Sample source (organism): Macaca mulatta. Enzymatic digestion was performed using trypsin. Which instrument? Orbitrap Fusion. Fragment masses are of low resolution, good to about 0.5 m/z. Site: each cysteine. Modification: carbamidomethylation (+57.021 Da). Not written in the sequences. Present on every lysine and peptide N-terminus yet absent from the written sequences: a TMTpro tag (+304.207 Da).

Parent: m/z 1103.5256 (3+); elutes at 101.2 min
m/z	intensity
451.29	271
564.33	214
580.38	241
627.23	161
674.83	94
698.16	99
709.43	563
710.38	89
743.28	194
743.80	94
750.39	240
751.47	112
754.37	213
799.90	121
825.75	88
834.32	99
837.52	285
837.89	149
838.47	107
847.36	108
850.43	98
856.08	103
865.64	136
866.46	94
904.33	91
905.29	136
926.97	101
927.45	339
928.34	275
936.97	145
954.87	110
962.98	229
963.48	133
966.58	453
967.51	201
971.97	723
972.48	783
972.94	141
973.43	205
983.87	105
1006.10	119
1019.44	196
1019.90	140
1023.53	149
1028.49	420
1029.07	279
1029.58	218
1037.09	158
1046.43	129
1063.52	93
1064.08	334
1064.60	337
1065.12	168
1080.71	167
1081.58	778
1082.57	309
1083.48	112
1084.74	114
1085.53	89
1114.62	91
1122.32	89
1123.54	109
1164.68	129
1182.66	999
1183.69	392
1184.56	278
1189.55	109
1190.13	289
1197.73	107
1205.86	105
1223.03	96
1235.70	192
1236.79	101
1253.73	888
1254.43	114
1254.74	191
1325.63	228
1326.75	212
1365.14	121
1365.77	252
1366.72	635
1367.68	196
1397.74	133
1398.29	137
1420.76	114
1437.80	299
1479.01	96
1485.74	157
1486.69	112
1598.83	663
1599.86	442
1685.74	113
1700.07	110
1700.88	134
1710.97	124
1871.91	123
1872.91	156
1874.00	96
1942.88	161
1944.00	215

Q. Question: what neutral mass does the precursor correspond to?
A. 3307.555 Da, from (m/z − 1.00728) × 3.

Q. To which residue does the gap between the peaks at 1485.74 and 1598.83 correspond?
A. Subtraction gives 113.09, which matches the residue mass of leucine or isoleucine (L/I) (113.08).

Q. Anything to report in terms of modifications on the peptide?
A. None to report.

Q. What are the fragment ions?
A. y1 +K 451.29, y2 +E 580.38, y3 +E 709.43, y4 +Q 837.52, y5 +E 966.58, y6 +D 1081.58, y7 +T 1182.66, y8 +A 1253.73, y9 +L 1366.72, y10 +A 1437.80, y12 +SW 1710.97, y12(2+) 856.08, b2 +CV 564.33, b3 +W 750.39, b6 +DTG 1023.53, b8 +SS 1197.73, b9 +Q 1325.63, b10 +C 1485.74, b11 +I 1598.83, b11(2+) 799.90, b12 +S 1685.74, b13 +W 1871.91, b14 +A 1942.88, b14(2+) 971.97, b15(2+) +L 1028.49, b16(2+) +A 1064.08, b17(2+) +T 1114.62, b21(2+) 1365.14, y8-H2O 1235.70, b13-H2O(2+) 927.45, b14-H2O(2+) 962.98, y10-NH3 or b22-H2O(2+) 1420.76, y3 iso1 710.38, b3 iso1 751.47, y5 iso1 967.51, y6 iso1 1082.57, y7 iso1 1183.69, b9 iso1 1326.75, y9 iso1 1367.68, b10 iso1 1486.69, b11 iso1 1599.86, b13 iso1 1872.91, b14 iso1 1944.00

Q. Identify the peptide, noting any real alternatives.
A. CVWDTGSSQCISWALATDEQEEK
Match confidence: 0.99

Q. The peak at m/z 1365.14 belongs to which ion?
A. Peak m/z 1365.14 -> b21(2+): the first 21 residues (CVWDTGSSQCISWALATDEQE), charge 2+.

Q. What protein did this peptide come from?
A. Attractin (ATRN, F6X837), residues 667 to 689 (shared; other genes: 1).

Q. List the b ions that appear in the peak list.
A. b2, b3, b6, b8, b9, b10, b11, b12, b13, b14, b15, b16, b17 and b21.